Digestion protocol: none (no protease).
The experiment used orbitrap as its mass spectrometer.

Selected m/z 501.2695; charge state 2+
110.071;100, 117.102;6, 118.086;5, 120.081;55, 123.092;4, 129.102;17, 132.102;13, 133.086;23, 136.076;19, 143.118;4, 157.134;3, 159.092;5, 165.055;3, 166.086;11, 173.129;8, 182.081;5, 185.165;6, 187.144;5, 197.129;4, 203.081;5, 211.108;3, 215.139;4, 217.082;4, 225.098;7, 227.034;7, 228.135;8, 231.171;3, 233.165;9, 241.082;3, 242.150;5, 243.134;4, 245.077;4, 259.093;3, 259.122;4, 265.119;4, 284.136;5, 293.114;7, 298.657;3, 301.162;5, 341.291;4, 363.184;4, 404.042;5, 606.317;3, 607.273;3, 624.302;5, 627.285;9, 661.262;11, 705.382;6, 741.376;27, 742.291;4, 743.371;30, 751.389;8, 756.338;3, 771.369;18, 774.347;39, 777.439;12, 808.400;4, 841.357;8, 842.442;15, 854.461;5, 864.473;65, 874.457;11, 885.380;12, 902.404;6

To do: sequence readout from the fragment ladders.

Precursor (2+) at m/z 501.2695: neutral mass 1000.524 Da.

y series from the C-terminal end, starting value H2O + H+ (19.018):
y1 132.102: +113.084 = L/I
y2 231.171: +99.069 = V
y? 777.439: +546.268 = an unassigned stretch
y? 864.473: +87.034 = S
MH+ exceeds the last y ion by 137.06, corresponding to H

b series, N-terminal residue first, counted from a proton (1.007):
b2 225.098: +224.091 = a gap, perhaps H + S
b? 624.302: +399.204 = an unassigned stretch
b? 771.369: +147.067 = F
The gap from the last b ion to the whole peptide (MH+, less water) is 212.15, which corresponds to a gap, perhaps L/I + V

What the steps support is HS[399.204]FVL; they leave the rest open. I and L are not distinguished.

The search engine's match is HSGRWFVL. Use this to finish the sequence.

Gap 399.204 -> GRW (399.202)
Whole peptide: calculated 1000.524 Da, measured 1000.524.

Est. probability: 95%
Labelled peaks: 132.102 (y1), 231.171 (y2), 777.439 (y6), 864.473 (y7), 225.098 (b2), 624.302 (b5), 771.369 (b6), 607.273 (b5-NH3), 743.371 (a6), 301.162 (int. SGR), 110.071 (imm. H), 120.081 (imm. F), 159.092 (imm. W)